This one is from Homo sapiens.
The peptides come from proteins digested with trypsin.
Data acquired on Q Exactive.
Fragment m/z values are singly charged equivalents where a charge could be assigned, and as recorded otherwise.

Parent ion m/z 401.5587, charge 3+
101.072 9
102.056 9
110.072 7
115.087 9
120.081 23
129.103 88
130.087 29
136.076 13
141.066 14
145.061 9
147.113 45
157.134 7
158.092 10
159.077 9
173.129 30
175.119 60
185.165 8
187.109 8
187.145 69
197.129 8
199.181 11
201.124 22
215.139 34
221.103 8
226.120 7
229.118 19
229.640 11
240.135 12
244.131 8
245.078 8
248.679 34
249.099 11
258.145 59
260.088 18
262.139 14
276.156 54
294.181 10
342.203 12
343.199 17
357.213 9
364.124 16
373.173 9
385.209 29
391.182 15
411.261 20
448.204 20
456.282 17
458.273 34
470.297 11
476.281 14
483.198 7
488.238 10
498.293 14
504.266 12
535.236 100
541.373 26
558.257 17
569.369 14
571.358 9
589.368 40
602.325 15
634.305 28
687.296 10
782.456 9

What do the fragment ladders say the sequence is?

The precursor is at m/z 401.5587, its charge is 3+, and its neutral mass is 1201.654 Da.

y series from the C-terminal end, starting value H2O + H+ (19.018):
y1 147.113: +128.095 = K
y2 276.156: +129.043 = E
y3 391.182: +115.026 = D
y4 448.204: +57.022 = G
y5 535.236: +87.032 = S
y6 634.305: +99.069 = V
Gap between the last y ion and the whole peptide (MH+): 568.36 = residues not identified by this step

Reading from the N-terminal end, the b series starts at a proton (1.007):
b 343.199: +342.192 = possibly R + W
b 456.282: +113.083 = L/I
b 569.369: +113.087 = L/I

Partial sequence: {342.192}LLVSGDEK. Mass does not tell L from I, so L stands for either.

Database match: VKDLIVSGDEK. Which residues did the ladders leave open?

Gap 342.192 -> VKD (342.190)
Calculated mass 1201.655 Da; observed 1201.654 Da.

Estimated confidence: secure, 99%
Peak assignments:
imm(E): 102.056
y1-H2O: 129.103
y1-NH3: 130.087
y1: 147.113
int. VSG-H2O: 226.120
int. VSG: 244.131
y2-H2O: 258.145
int. SGD: 260.088
y2: 276.156
int. DLI: 342.203
b3: 343.199
int. KDL: 357.213
y3-H2O: 373.173
y3: 391.182
y4: 448.204
b4: 456.282
int. KDLI: 470.297
y5: 535.236
a5: 541.373
b5: 569.369
y6: 634.305